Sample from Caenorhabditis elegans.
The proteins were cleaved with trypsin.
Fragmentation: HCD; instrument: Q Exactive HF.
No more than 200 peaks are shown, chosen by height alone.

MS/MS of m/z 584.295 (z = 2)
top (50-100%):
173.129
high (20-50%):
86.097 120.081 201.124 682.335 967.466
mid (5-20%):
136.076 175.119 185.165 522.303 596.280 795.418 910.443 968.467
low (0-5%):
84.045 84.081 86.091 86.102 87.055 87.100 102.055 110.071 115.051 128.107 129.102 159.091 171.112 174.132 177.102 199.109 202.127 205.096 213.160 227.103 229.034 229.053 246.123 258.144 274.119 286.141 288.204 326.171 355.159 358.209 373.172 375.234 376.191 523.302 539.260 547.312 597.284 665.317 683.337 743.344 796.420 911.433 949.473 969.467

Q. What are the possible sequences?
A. SLGDIC(cam)FSLR - 99%

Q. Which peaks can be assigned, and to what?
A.
  175.12 y1
  288.20 y2
  375.23 y3
  522.30 y4
  682.34 y5
  795.42 y6
  910.44 y7
  967.47 y8
  201.12 b2
  258.14 b3
  373.17 b4
  358.21 y3-NH3
  355.16 b4-H2O
  173.13 a2
  171.11 internal LG
  286.14 internal LGD
  86.10 L/I immonium
  120.08 F immonium
  87.10 L/I immonium 13C
  174.13 a2 13C
  202.13 b2 13C
  523.30 y4 13C
  683.34 y5 13C
  796.42 y6 13C
  968.47 y8 13C
  969.47 y8 13C2